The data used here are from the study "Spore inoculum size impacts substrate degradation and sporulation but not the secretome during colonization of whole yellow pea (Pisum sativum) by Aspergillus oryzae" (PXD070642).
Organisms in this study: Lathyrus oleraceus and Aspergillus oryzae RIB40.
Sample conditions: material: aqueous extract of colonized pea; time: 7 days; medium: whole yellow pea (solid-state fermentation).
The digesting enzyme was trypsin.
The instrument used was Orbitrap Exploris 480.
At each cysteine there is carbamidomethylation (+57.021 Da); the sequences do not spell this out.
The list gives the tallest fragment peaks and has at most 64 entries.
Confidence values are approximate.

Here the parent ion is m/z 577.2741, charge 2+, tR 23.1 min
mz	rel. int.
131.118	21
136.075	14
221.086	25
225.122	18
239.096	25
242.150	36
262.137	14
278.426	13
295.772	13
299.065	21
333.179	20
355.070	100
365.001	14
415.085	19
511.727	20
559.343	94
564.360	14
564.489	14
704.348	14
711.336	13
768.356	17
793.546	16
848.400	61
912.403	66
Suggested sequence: LQGSGGGGFAM[Oxidation]R, very likely
PTMs: oxidation on M11; Formula: C47H76N16O16S; Theoretical neutral mass: 1152.5346 Da; Matched intensity: 36%; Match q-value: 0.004; Protein: Carboxylic ester hydrolase (AO090023000615, Q2UH24); Measured neutral mass: 1152.534 Da; Order not shown by the fragments: L1-Q2, G3-S4, G6-R12
Ion assignments: {"y10": 912.403, "y10-64": 848.400, "b2": 242.150, "y11-18(2+)": 511.727, "b2-17": 225.122, "y8": 768.356, "y8-64": 704.348, "y7": 711.336}